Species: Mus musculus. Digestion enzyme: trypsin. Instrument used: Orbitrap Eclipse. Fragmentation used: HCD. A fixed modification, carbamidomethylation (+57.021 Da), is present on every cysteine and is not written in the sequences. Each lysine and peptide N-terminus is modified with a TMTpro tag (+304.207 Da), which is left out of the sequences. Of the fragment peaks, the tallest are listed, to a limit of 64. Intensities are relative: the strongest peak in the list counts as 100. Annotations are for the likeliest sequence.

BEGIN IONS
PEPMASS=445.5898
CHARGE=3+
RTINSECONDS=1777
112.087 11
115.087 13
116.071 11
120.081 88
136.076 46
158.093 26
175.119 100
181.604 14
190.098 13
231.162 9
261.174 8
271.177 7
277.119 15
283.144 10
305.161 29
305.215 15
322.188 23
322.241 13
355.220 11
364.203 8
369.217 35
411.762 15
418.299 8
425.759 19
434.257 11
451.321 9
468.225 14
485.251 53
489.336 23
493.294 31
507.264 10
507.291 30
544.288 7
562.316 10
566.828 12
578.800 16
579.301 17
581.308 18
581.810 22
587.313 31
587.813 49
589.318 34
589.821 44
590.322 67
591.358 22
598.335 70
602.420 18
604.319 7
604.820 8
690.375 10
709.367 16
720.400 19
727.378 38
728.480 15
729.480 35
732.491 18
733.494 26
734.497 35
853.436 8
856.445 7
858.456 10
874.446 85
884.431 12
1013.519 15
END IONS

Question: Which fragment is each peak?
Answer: 175.119 is y1 +R | 322.188 is y2 +F | 485.251 is y3 +Y | 598.335 is y4 +L | 727.378 is y5 +E | 874.446 is y6 +F | 231.162 is b1(2+) +R | 369.217 is b3(2+) +FE | 425.759 is b4(2+) +L | 507.291 is b5(2+) +Y | 158.093 is y1-17 | 305.161 is y2-17 | 468.225 is y3-17 | 581.308 is y4-17 | 709.367 is y5-18 | 591.358 is b2-17 | 720.400 is b3-17 | 277.119 is internal FE | 112.087 is immonium R-17 | 120.081 is immonium F | 136.076 is immonium Y | 305.215 is whole tag

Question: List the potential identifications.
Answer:
1. RFELYFR (very strong)

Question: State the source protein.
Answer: DNA replication licensing factor MCM7 (Mcm7, Q61881), residues 133 to 139.

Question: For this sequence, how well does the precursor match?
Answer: theoretical_mz=445.5895; error=+0.6 ppm.